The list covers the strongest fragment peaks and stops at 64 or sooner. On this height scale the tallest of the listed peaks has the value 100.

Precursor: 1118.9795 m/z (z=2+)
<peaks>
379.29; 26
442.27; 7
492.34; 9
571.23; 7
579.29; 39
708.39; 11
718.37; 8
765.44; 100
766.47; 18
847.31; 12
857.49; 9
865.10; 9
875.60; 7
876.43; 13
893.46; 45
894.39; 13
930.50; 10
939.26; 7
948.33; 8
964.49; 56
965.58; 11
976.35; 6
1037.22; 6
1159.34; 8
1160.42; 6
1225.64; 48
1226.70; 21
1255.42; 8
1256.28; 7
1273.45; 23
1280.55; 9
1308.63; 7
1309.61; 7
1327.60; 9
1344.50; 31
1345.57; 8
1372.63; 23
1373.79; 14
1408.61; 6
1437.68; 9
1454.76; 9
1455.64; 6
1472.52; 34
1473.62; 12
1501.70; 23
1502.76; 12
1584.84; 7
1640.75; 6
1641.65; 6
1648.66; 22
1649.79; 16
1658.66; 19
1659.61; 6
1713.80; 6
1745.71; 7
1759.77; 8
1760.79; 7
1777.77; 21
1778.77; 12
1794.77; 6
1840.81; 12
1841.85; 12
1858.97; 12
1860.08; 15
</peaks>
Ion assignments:
y3 +FGR	379.29
y4 +I	492.34
y5 +S	579.29
y6 +E	708.39
y7 +G	765.44
y8 +Q	893.46
y9 +A	964.49
y11 +FN	1225.64
y12 +M[Oxidation]	1372.63
y13 +E	1501.70
y14 +M[Oxidation]	1648.66
y15 +E	1777.77
y16(2+) +V	939.26
b10	1159.34
b11 +N	1273.45
b12 +A	1344.50
b13 +Q	1472.52
b15 +GE	1658.66
b16 +S	1745.71
y8-18	875.60
y8-17	876.43
y15-18	1759.77
b5-18	442.27
b6-18	571.23
b7-18	718.37
b8-18	847.31
b11-18	1255.42
b15-18	1640.75
b17-18	1840.81
y7 13C	766.47
y8 13C	894.39
y9 13C	965.58
b10 13C	1160.42
y11 13C	1226.70
b11-18 13C	1256.28
b12 13C	1345.57
y12 13C	1373.79
b13 13C	1473.62
y13 13C	1502.76
y14 13C	1649.79
b15 13C	1659.61
y15 13C	1778.77
b17-18 13C	1841.85
ID: SGDTVEM[Oxidation]EM[Oxidation]FNAQGESIFGR (prob. 0.99)
Modified residues: oxidation on M7 and oxidation on M9
Theoretical neutral mass: 2235.9412 Da
Precursor mass error: +1.4 ppm
Bonds covered: 14 of 19
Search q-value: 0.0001
Species: Bdellovibrio bacteriovorus
Neutral mass: 2235.944 Da
Residues the ladder does not order: S1-T4, F18-R20

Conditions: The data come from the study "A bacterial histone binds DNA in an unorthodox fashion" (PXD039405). Experimental condition: organism: Bdellovibrio bacteriovorus; material: cells; extract: sucrose gradient top fraction (soluble cytosolic proteins); method: LTQ Orbitrap Velos, CID, 120 min stepped gradient. Protease used: trypsin. The peptide ions were fragmented by CID. Fragment masses are of low resolution, good to about 0.5 m/z.